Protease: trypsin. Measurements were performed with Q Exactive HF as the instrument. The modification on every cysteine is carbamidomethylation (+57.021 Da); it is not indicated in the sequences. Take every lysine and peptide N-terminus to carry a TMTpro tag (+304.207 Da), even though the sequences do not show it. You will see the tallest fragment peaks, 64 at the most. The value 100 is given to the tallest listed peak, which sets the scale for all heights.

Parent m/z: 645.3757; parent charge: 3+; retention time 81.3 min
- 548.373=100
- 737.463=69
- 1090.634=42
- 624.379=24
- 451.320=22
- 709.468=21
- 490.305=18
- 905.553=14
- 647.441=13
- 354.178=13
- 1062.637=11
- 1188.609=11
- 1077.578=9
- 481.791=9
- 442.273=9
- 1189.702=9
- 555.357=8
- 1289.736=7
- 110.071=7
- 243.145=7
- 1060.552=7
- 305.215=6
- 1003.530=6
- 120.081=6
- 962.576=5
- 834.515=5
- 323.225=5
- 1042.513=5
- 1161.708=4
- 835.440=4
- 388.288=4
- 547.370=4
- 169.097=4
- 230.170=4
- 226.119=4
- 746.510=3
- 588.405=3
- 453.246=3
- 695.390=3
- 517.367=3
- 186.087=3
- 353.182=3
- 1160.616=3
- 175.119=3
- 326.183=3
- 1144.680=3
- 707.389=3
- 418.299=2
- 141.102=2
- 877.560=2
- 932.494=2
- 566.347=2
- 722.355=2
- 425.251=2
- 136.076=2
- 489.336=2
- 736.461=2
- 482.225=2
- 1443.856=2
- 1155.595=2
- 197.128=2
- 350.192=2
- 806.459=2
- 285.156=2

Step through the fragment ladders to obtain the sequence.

The neutral mass is 1933.105 Da for the 3+ precursor at m/z 645.3757.

For the y series, read from the C-terminus and start from water plus a proton (19.018):
y1 451.320: +432.302 = K(+304.21)
y2 548.373: +97.053 = P
y3 647.441: +99.068 = V
y4 746.510: +99.069 = V
Last y -> MH+ (whole peptide): 1187.60 = an unresolved gap

In the b series, reading runs from the N-terminus and begins at a proton (1.007):
b1 442.273: +441.266 = H with the terminal +304.21
b2 555.357: +113.084 = L/I
b3 722.355: +166.998 = S(+79.97)
b4 835.440: +113.085 = L/I
b5 932.494: +97.054 = P
b6 1003.530: +71.036 = A
b7 1060.552: +57.022 = G
b8 1188.609: +128.057 = Q

The match is the peptide HLS[Phospho]LPAGQVVPK. Its calculated mass is 1933.105 Da. Caveat: nothing in these steps tells L from I.

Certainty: 0.99
Interpreted peaks: 451.320 [y1 +K] | 548.373 [y2 +P] | 647.441 [y3 +V] | 746.510 [y4 +V] | 442.273 [b1 +H] | 555.357 [b2 +L] | 722.355 [b3 +S[Phospho]] | 835.440 [b4 +L] | 932.494 [b5 +P] | 1003.530 [b6 +A] | 1060.552 [b7 +G] | 1188.609 [b8 +Q] | 624.379 [b3-H3PO4] | 737.463 [b4-H3PO4] | 834.515 [b5-H3PO4] | 905.553 [b6-H3PO4] | 962.576 [b7-H3PO4] | 481.791 [b7-H3PO4²⁺] | 1090.634 [b8-H3PO4] | 1189.702 [b9-H3PO4] | 1160.616 [a8] | 141.102 [internal-PA-CO] | 169.097 [internal-PA] | 186.087 [internal-GQ] | 197.128 [internal-VP] | 226.119 [internal-PAG] | 285.156 [internal-GQV] | 354.178 [internal-PAGQ] | 453.246 [internal-PAGQV] | 110.071 [immonium H] | 305.215 [intact tag]